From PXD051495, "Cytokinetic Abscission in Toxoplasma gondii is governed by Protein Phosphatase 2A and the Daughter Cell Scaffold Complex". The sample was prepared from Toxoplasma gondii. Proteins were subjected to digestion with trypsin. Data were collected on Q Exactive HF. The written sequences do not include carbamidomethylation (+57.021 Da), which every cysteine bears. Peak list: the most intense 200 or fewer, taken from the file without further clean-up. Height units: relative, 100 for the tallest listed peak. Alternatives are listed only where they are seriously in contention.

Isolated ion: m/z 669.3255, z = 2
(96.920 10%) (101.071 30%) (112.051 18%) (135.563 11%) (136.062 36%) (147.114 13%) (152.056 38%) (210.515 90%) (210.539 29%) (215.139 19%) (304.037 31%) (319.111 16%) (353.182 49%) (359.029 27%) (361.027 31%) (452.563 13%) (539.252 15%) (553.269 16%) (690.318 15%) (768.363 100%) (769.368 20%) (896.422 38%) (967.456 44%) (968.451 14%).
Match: ELQAQGSASGFSR (prob. 90%)
Modifications: none
Formula: C55H88N18O21
Precursor error: -0.5 ppm
Backbone bonds with an ion: 4 of 12
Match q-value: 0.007
Source protein: Mitochondrial import inner membrane translocase subunit (TGME49_254610, A0A125YM31)
Species: Toxoplasma gondii
Observed mass: 1336.636 Da
Residues the ladder does not order: E1-Q3, G6-A8, S9-R13
Peak labels: 553.269 y(5), 768.363 y(8), 896.422 y(9), 967.456 y(10), 539.252 y(11)-H2O 2+, 353.182 b(3)-H2O, 215.139 a(2), 101.071 imm Q, 769.368 y(8) M+1, 968.451 y(10) M+1